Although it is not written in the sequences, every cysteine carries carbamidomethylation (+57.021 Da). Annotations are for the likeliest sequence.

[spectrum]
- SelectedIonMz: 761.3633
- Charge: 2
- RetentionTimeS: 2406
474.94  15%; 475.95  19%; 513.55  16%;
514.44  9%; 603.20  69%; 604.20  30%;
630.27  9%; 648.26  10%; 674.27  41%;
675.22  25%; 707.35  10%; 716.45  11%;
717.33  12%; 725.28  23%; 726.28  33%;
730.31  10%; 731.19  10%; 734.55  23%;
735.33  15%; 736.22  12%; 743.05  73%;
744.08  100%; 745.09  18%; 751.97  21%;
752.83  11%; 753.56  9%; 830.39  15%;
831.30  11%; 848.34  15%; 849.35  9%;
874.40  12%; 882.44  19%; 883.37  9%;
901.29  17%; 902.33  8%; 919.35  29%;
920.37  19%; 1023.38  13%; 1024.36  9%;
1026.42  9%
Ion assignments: [(603.20, "y5"), (674.27, "y6"), (874.40, "y8"), (648.26, "b7"), (848.34, "b9"), (919.35, "b10"), (630.27, "b7-H2O"), (717.33, "b8-H2O"), (830.39, "b9-H2O"), (901.29, "b10-H2O"), (604.20, "y5 13C"), (849.35, "b9 13C"), (902.33, "b10-H2O 13C"), (920.37, "b10 13C")]
Peptide call: TAFEAGASLAPEDSR
Confidence: fairly high, 90%
Modifications: none
Elemental formula: C64H100N18O25
Backbone bonds with an ion: 3 of 14
Precursor neutral mass: 1520.712 Da
Stretches of unproven order: T1-A7, S8-L9, P11-R15

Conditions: Protein digestion was performed with trypsin. Fragmentation method: CID. MS2 resolution: low (0.5 m/z tolerance).